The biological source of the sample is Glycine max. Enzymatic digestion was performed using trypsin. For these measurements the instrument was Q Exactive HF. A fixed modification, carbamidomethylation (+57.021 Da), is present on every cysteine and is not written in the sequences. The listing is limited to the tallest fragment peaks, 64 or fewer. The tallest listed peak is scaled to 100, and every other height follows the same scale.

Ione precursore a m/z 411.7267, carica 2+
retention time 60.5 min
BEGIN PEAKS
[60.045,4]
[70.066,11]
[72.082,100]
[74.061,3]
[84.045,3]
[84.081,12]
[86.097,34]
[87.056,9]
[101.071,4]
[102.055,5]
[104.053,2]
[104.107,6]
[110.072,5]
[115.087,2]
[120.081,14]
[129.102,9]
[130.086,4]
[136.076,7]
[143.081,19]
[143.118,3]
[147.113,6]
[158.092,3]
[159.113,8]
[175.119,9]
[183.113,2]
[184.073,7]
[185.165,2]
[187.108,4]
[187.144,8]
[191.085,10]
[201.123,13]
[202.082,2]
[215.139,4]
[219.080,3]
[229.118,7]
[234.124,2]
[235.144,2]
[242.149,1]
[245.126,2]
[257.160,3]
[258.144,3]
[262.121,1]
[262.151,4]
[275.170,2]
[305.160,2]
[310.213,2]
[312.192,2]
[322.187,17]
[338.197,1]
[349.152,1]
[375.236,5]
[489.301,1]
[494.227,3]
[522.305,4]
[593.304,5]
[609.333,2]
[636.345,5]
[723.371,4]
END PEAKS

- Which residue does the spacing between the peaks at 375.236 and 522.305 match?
  The residue mass of phenylalanine (F) is 147.068, which matches the gap of 147.069.

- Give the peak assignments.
  175.119 y1 | 262.151 y2 | 375.236 y3 | 522.305 y4 | 636.345 y5 | 723.371 y6 | 187.108 b2 | 158.092 y1-NH3 | 245.126 y2-NH3 | 159.113 a2 | 183.113 int LS-H2O | 184.073 int SN-H2O | 201.123 int LS | 202.082 int SN | 349.152 int SNF | 60.045 imm. S | 72.082 imm. V | 86.097 imm. L/I | 87.056 imm. N | 120.081 imm. F

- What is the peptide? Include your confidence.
  VSNFLSR
Probability correct: 99%

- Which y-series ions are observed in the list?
  y1, y2, y3, y4, y5 and y6.